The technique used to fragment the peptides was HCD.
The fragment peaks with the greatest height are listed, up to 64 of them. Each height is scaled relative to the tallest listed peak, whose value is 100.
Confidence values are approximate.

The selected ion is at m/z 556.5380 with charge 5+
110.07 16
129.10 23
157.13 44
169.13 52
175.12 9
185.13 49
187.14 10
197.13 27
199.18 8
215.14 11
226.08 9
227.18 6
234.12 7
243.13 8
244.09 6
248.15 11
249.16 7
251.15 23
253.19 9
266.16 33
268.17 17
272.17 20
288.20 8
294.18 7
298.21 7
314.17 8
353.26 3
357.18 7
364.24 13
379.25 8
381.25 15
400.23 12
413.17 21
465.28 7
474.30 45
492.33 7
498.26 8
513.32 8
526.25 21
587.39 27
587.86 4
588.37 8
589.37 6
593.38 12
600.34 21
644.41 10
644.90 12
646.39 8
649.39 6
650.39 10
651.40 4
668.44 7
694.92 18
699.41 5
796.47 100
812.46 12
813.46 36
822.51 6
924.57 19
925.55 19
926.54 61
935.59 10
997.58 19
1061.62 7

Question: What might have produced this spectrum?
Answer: PVAIKIAELLENVTLIHKPVSLQPR
Probability correct: 99%

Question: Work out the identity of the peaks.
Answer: y7 796.47; a2 169.13; b2 197.13; y5 600.34; y2 272.17; y8 924.57; y12(2+) 694.92; b3 268.17; Imm-H 110.07; b4 381.25; int(LIH) 364.24; y3 400.23; b9 935.59; y11(2+) 644.41; y1 175.12; int(IHK) 379.25; b12(2+) 646.39; y4 513.32; int(IAE) 314.17; int(LIHK) 492.33; int(LEN) 357.18; y9 1061.62; int(TLIH) 465.28; b8 822.51; b11(2+) 589.37; y6 699.41; y10(2+) 587.86; a4 353.26

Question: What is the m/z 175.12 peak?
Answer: It is y1 at m/z 175.12: the last residue (R), charge 1+.